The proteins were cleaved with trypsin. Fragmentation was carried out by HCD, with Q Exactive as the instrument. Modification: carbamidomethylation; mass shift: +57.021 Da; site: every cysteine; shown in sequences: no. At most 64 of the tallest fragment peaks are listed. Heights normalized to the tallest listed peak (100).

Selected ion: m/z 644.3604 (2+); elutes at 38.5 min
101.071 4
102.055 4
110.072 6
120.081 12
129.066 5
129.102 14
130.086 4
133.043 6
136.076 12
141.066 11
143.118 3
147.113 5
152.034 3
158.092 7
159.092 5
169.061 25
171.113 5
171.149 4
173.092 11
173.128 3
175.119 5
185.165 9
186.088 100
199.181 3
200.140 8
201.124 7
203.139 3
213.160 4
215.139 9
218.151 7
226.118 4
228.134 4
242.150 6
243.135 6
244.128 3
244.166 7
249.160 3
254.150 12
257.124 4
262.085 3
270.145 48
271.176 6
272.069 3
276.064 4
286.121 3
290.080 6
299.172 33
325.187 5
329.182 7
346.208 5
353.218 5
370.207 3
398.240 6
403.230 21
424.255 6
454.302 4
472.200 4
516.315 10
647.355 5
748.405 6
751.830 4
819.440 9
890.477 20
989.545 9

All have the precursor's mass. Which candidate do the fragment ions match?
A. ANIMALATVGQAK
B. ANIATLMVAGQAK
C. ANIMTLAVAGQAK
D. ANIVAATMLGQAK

D. Matched ions (b and y): 7 for A, 8 for B, 7 for C and 13 for D.

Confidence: firm, 99%
Labelled peaks:
- y(1), 147.113
- y(2), 218.151
- y(3), 346.208
- y(4), 403.230
- y(5), 516.315
- y(6), 647.355
- y(7), 748.405
- y(8), 819.440
- y(9), 890.477
- y(10), 989.545
- b(2), 186.088
- b(3), 299.172
- b(4), 398.240
- y(1)-H2O, 129.102
- y(1)-NH3, 130.086
- y(2)-H2O, 200.140
- y(2)-NH3, 201.124
- y(3)-NH3, 329.182
- b(2)-NH3, 169.061
- a(2), 158.092
- a(3), 271.176
- int. VA-CO, 143.118
- int. VA, 171.113
- int. AT, 173.092
- int. IV-CO, 185.165
- int. IV, 213.160
- int. AAT-H2O, 226.118
- int. NI, 228.134
- int. VAA, 242.150
- int. AAT, 244.128
- int. GQA, 257.124
- int. LGQA, 370.207
- imm. Q, 101.071